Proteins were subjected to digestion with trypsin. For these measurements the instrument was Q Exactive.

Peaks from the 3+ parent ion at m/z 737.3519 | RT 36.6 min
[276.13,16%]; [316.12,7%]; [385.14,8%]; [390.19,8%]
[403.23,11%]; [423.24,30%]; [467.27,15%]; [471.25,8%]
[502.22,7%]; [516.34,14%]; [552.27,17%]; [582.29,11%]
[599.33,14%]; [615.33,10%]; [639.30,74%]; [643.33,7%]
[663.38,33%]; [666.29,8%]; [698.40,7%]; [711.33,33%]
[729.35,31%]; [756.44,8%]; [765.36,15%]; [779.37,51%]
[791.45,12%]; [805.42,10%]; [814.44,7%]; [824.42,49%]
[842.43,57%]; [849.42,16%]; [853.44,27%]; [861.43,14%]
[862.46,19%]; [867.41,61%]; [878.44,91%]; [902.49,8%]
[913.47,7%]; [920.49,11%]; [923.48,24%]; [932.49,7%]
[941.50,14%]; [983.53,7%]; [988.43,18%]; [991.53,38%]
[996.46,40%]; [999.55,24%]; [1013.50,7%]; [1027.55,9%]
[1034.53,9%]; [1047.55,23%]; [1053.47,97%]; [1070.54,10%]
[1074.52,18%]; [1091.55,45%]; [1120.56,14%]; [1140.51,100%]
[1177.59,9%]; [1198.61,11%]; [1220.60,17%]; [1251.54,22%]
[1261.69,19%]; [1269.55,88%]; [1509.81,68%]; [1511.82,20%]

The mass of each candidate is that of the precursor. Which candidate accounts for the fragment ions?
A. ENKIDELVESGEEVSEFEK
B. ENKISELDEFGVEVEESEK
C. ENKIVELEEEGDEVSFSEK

It's A: ENKIDELVESGEEVSEFEK.

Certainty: almost certain, 99%
Matched peaks: internal GEE 316.12, b(8)²⁺ 471.25, y(4) 552.27, b(5)-H2O 582.29, y(5) 639.30, b(6)-H2O 711.33, b(6) 729.35, a(7) 814.44, b(7)-H2O 824.42, b(7) 842.43, y(7) 867.41, b(8)-H2O 923.48, b(8) 941.50, y(8) 996.46, y(9) 1053.47, b(9) 1070.54, y(10) 1140.51, y(11)-H2O 1251.54, y(11) 1269.55
Likely also present: LGEHNIDVLEGNEQFINAAK/3 at m/z 737.71, with y(6) 663.38, b(7) 779.37, y(7) 791.45, b(8) 878.44, y(8) 920.49, b(9) 991.53, y(9) 1034.53, y(10) 1091.55, b(10) 1120.56, b(11) 1177.59, y(11) 1220.60